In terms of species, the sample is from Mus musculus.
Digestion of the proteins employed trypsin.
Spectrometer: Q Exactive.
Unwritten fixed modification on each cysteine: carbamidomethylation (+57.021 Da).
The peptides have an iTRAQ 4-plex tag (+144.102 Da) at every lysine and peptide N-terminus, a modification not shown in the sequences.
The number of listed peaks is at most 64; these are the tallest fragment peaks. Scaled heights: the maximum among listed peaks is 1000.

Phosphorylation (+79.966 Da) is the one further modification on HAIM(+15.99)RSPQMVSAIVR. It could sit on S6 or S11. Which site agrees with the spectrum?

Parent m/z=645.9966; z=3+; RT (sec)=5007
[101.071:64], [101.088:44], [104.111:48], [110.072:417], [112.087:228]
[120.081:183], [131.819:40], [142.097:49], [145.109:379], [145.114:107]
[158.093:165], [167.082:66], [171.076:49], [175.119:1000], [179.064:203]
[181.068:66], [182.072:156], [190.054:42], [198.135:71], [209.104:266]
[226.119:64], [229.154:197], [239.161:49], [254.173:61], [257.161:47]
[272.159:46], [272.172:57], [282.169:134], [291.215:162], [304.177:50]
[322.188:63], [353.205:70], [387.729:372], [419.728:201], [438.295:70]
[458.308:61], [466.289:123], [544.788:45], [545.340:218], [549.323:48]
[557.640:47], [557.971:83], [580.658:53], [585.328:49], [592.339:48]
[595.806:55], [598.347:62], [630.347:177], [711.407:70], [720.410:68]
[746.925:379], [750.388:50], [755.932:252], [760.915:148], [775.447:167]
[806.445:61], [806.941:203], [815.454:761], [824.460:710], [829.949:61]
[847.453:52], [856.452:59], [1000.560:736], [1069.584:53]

S6 is the modified position, so the peptide reads HAIM(+15.99)RS(+79.97)PQMVSAIVR. S6 fits y5 at 545.340, y7 at 775.447 and y9 at 1000.560; the alternative, S11, fails to.

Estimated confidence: near certain
Annotated peaks: y1 at 175.119 | y4 at 458.308 | y5 at 545.340 | y7 at 775.447 | y9 at 1000.560 | b1 at 282.169 | b2 at 353.205 | b3 at 466.289 | y1-NH3 at 158.093 | y2-NH3 at 257.161 | y10-H3PO4 at 1069.584 | b4-CH4SO at 549.323 | b6-H3PO4++ at 419.728 | a1 at 254.173 | a3 at 438.295 | internal-SAI at 272.159 | immonium Q at 101.071 | immonium H at 110.072 | immonium R-NH3 at 112.087 | cleaved tag at 145.109